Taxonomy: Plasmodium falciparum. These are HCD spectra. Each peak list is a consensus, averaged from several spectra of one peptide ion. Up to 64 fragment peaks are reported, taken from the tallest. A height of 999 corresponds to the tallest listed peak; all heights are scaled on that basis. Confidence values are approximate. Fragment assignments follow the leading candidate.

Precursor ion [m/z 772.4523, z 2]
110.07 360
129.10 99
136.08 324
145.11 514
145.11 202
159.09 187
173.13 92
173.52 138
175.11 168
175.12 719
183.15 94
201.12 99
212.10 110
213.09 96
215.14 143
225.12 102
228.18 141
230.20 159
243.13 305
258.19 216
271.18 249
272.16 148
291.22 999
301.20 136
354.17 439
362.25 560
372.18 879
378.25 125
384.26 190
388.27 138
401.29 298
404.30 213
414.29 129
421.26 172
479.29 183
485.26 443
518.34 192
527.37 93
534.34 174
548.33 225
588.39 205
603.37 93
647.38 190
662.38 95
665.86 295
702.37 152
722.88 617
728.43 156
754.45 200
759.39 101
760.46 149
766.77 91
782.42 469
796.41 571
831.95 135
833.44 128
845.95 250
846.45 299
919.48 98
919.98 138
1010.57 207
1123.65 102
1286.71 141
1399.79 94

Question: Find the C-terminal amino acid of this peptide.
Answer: Lysine [K].

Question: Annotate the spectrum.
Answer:
136.08,immonium Y
145.11,intact tag
230.20,a1
258.19,b1
291.22,y1
404.30,y2
421.26,b2
518.34,y3
534.34,b3
603.37,b4-H2O
647.38,y4
760.46,y5
1010.57,y7
1123.65,y8
1286.71,y9

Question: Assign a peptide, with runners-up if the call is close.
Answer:
#1 [iTRAQ4plex]-IYLSYLENIK[iTRAQ4plex] 99%

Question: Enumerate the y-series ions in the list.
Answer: y1, y2, y3, y4, y5, y7, y8 and y9.

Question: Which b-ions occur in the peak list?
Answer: b1, b2 and b3.

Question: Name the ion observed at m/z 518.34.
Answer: mz=518.34; ion=y3; description=the last 3 residues (NIK), charge 1+